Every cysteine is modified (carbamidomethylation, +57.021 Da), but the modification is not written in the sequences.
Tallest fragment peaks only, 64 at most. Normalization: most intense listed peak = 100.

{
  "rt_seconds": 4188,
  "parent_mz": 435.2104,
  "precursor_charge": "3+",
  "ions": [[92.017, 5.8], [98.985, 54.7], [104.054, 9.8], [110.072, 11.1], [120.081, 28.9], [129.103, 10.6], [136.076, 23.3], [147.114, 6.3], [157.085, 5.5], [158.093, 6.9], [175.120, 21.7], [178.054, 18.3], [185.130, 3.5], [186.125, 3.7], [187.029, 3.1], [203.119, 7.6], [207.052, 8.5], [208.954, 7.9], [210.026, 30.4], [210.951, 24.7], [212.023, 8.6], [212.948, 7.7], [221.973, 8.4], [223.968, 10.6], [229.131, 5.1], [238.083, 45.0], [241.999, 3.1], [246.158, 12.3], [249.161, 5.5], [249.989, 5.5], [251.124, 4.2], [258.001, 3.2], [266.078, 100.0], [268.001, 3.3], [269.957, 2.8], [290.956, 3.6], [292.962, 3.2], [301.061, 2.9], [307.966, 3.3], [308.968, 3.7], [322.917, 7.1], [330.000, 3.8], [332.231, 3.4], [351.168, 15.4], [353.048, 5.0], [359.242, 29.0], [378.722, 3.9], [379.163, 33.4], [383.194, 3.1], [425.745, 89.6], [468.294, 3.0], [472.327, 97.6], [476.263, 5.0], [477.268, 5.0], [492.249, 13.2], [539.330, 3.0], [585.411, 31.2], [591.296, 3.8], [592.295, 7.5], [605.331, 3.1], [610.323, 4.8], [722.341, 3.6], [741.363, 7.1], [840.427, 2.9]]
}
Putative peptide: FMNAVMYDGKK
Estimated confidence: 0.90
Modifications: none
Elemental formula: C58H90N14O16S2
Theoretical neutral mass: 1302.6101 Da
Error: -0.5 ppm
Bonds covered: 5 of 10
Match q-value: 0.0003
Neutral mass: 1302.609 Da
Residues whose order the peaks leave open: F1-A4, Y7-D8, G9-K10
Matched peaks: imm. M at 104.054, imm. F at 120.081, y1-H2O at 129.103, imm. Y at 136.076, y1 at 147.114, a2 at 251.124, y3 at 332.231, y5 at 610.323, y6 at 741.363, y7 at 840.427

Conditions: Cleaved with trypsin. Run on Q Exactive.